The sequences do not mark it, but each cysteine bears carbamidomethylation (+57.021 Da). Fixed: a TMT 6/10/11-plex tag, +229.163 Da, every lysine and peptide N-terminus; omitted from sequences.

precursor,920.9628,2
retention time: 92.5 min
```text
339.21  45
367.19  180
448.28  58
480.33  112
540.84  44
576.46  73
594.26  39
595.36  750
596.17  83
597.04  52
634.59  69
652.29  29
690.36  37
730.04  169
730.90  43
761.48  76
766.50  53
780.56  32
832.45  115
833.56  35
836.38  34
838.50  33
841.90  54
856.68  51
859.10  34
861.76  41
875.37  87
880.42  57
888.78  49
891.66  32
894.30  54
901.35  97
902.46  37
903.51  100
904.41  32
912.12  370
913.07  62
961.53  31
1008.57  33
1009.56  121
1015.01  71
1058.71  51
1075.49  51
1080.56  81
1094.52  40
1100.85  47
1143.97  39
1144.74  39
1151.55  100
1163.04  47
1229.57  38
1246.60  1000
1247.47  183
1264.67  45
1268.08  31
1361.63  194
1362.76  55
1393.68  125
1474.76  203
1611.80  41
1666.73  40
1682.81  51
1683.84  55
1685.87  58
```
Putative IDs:
1. HLDGNNEAALECLR, near certain, 99%
Chemical formula: C73[13C]4H126N23[15N]O26S; Theoretical neutral mass: 1839.9100 Da; Precursor mass error: +0.5 ppm; Bond coverage: 12 of 13; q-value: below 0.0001; Protein's organism: Homo sapiens
Assignments:
448.28,y3
690.36,y5
761.48,y6
832.45,y7
961.53,y8
1075.49,y9
1246.60,y11
1361.63,y12
1474.76,y13
367.19,b1
480.33,b2
595.36,b3
652.29,b4
766.50,b5
880.42,b6
1009.56,b7
1080.56,b8
1151.55,b9
1264.67,b10
1393.68,b11
1666.73,b13
1229.57,y11-17
339.21,a1
912.12,parent-18^2
596.17,b3 iso1
833.56,y7 iso1
1247.47,y11 iso1
1362.76,y12 iso1

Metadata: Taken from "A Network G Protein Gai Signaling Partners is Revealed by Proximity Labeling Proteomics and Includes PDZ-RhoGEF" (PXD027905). Sample source (organism): Homo sapiens. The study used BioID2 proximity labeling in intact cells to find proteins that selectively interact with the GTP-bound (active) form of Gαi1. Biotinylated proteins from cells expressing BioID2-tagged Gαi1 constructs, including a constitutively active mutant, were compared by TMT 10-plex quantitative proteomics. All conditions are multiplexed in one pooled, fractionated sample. Digested with trypsin. Peptides were fragmented with CID and the spectra were recorded on Orbitrap Fusion. The fragment scans are low resolution (about ±0.5 m/z).